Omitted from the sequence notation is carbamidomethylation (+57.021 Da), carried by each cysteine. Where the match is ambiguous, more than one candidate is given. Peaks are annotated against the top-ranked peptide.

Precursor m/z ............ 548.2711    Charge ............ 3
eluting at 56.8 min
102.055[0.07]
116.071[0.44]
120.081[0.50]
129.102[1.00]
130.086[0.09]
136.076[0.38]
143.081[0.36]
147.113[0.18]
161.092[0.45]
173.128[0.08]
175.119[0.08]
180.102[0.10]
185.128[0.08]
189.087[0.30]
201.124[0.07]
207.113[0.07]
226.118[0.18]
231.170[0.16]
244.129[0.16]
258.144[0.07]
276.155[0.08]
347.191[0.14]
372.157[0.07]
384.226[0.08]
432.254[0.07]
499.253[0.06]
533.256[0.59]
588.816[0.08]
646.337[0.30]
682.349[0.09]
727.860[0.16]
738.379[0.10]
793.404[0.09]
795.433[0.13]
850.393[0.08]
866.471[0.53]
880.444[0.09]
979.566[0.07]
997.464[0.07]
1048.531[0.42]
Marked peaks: 147.113 y_1 | 276.155 y_2 | 347.191 y_3 | 533.256 y_5 | 646.337 y_6 | 793.404 y_7 | 880.444 y_8 | 1048.531 y_10 | 588.816 y_11++ | 727.860 y_13++ | 189.087 b_2 | 850.393 b_8 | 997.464 b_9 | 129.102 y_1-H2O | 130.086 y_1-NH3 | 258.144 y_2-H2O | 161.092 a_2 | 244.129 int DK | 384.226 int KPAS | 102.055 Imm-E | 120.081 Imm-F | 136.076 Imm-Y
Call: STYDKPASFIGEAEK [high]
PTMs: none
Mass error: +1.7 ppm
Intensity explained: 66%
Bond coverage: 10 of 14
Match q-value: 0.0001
From protein: WW domain-containing protein (AXG93_4874s1410, A0A176WHZ5)
Location: 356-370
Protein's organism: Marchantia polymorpha
Residues whose order the peaks leave open: S1-T2, Y3-D4, P6-A7, G11-E12

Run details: Biological source: Marchantia polymorpha. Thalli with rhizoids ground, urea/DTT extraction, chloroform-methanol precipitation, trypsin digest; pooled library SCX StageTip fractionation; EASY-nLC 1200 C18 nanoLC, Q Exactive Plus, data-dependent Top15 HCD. Experimental condition: run type: fraction series; material: thallus with rhizoids; pooled conditions: Tak-1, Tak-2, Mpfer-1, Mpmri-1; extract: strong cation exchange fractionation; fraction: SCX fraction 7. Proteins were subjected to digestion with trypsin. Instrument and fragmentation method: Q Exactive Plus, HCD.